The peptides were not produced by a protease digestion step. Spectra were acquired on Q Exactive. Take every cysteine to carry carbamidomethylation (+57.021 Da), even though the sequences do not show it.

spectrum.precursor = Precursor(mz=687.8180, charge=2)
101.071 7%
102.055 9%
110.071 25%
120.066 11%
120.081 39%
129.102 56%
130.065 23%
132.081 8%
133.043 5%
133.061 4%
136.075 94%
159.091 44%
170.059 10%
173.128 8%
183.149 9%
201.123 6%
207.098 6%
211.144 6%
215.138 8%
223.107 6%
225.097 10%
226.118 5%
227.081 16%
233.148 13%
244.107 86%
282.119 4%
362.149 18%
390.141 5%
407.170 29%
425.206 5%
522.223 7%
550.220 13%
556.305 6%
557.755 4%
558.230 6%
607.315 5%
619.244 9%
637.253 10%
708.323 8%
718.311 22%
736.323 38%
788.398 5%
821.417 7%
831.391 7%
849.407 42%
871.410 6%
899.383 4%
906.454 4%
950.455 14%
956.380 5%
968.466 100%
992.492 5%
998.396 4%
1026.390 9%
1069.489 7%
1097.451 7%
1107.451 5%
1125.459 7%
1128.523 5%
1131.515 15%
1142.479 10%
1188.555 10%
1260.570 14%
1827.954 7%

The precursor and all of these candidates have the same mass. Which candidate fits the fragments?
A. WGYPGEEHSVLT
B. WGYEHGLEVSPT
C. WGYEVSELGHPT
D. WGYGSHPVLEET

Option: A; peptide: WGYPGEEHSVLT. b and y ions with a match: 12 for A, 6 for B, 6 for C and 6 for D.

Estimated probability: 99%
Fragment annotation: y9+ = 968.466, imm Y = 136.075, b2+ = 244.107, imm W = 159.091, b3+ = 407.170, imm H = 110.071, y10+ = 1131.515, y9-H2O+ = 950.455, y2+ = 233.148, PGEEH internal = 550.220, y1+ = 120.066, PGEEHS internal = 637.253, HS internal = 225.097, b10+ = 1142.479, y11+ = 1188.555, y1-H2O+ = 102.055, y2-H2O+ = 215.138, b9++ = 522.223, y5+ = 556.305, y8+ = 871.410, b8+ = 956.380